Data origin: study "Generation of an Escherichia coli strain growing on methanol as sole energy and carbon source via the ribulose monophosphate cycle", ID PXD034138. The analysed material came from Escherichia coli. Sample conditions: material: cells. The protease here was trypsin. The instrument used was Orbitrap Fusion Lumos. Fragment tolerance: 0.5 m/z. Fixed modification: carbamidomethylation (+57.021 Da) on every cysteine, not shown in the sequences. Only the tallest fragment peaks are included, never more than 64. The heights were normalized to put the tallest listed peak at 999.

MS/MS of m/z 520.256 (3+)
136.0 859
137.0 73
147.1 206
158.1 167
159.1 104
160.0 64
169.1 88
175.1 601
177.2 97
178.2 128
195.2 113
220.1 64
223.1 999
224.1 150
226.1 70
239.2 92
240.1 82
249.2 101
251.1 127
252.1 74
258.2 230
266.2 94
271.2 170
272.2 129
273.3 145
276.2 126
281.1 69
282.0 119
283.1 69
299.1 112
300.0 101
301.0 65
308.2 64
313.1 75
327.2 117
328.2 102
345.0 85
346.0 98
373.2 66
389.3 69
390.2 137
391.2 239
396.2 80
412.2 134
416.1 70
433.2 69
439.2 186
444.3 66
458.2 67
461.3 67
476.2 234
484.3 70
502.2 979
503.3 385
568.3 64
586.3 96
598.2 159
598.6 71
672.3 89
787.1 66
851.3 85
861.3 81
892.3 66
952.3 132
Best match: SYLDKTHQFYEK
Posterior probability: 99%
Modified residues: none; Formula: C72H103N17O22; Share of listed intensity explained: 31%; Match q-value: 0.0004; From protein: Protein DedA (dedA, P0ABP7); Protein's organism: Escherichia coli; Measured neutral mass: 1557.746 Da; Order taken from the database: S1-Y2, D4-K5, H7-Q8
Peaks accounted for:
- 147.1: y1
- 276.2: y2
- 439.2: y3
- 220.1: y3^2
- 586.3: y4
- 851.3: y6
- 952.3: y7
- 598.2: y9^2
- 251.1: b2
- 568.3: y4-18
- 223.1: a2
- 136.0: Imm-Y